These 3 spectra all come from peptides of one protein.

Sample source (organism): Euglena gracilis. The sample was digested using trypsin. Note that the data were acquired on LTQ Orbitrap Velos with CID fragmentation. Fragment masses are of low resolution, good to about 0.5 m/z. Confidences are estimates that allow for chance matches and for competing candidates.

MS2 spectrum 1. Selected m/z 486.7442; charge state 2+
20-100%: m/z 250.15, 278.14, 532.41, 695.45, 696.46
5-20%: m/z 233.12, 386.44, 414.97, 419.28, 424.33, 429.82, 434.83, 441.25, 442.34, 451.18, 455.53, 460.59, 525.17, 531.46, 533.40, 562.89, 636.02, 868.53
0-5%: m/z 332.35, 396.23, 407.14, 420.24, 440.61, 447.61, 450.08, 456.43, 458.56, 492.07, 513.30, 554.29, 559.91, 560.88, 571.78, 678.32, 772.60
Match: NYYLSGQK
Assignment confidence: very strong, 99%
Assignments: 332.35 is y3+ +GQK, 419.28 is y4+ +S, 532.41 is y5+ +L, 695.45 is y6+ +Y, 429.82 is y7++ +Y, 278.14 is b2+ +NY, 441.25 is b3+ +Y, 554.29 is b4+ +L, 678.32 is y6-NH3+, 424.33 is b3-NH3+, 250.15 is a2+, 420.24 is y4+ M+1, 442.34 is b3+ M+1, 533.40 is y5+ M+1, 696.46 is y6+ M+1

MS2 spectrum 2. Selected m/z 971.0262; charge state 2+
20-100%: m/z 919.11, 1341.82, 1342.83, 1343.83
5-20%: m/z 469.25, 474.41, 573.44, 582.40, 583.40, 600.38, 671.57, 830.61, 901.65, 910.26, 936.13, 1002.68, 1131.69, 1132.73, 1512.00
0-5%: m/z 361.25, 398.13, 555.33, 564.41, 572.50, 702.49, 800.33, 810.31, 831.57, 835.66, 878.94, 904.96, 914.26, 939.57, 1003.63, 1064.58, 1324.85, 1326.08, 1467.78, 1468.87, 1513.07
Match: ALSASGLPIETAQEVLWR
Assignment confidence: very strong, 99%
Assignments: 361.25 is y2+ +WR, 474.41 is y3+ +L, 573.44 is y4+ +V, 702.49 is y5+ +E, 830.61 is y6+ +Q, 901.65 is y7+ +A, 1002.68 is y8+ +T, 1131.69 is y9+ +E, 1341.82 is y11+ +PI, 671.57 is y11++, 1512.00 is y13+ +GL, 835.66 is y15++ +AS, 600.38 is b7+, 939.57 is b10+ +PIE, 1467.78 is b15+, 1324.85 is y11-NH3+, 469.25 is b6-H2O+, 582.40 is b7-H2O+, 572.50 is a7+, 831.57 is y6+ M+1, 1003.63 is y8+ M+1, 1132.73 is y9+ M+1, 1342.83 is y11+ M+1, 1468.87 is b15+ M+1, 1513.07 is y13+ M+1

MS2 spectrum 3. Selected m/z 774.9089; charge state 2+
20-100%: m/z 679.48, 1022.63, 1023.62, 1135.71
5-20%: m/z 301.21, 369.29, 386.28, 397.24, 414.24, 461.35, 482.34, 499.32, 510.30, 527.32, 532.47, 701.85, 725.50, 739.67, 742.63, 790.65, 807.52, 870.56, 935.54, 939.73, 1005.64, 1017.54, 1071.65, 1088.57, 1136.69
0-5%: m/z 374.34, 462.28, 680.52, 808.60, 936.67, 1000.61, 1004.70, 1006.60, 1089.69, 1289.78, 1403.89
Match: ANDLISQQFASNLK
Assignment confidence: very strong, 99%
Assignments: 374.34 is y3+ +NLK, 461.35 is y4+ +S, 532.47 is y5+ +A, 679.48 is y6+ +F, 807.52 is y7+ +Q, 935.54 is y8+ +Q, 1022.63 is y9+ +S, 1135.71 is y10+ +I, 739.67 is y13++ +NDL, 301.21 is b3+ +AND, 414.24 is b4+ +L, 527.32 is b5+ +I, 742.63 is b7+ +SQ, 870.56 is b8+ +Q, 1017.54 is b9+ +F, 1088.57 is b10+ +A, 1289.78 is b12+ +SN, 1004.70 is y9-H2O+, 1005.64 is y9-NH3+, 397.24 is b4-NH3+, 510.30 is b5-NH3+, 725.50 is b7-NH3+, 1000.61 is b9-NH3+, 1071.65 is b10-NH3+, 386.28 is a4+, 499.32 is a5+, 462.28 is y4+ M+1, 680.52 is y6+ M+1, 808.60 is y7+ M+1, 936.67 is y8+ M+1, 1006.60 is y9-NH3+ M+1, 1023.62 is y9+ M+1, 1089.69 is b10+ M+1, 1136.69 is y10+ M+1

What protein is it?
malate synthase (MS-ICL, Q8LPA6).

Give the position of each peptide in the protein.
NYYLSGQK (306-313), ALSASGLPIETAQEVLWR (521-538), ANDLISQQFASNLK (1025-1038).

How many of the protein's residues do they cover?
Covered: 40 of 1165 residues = 3%.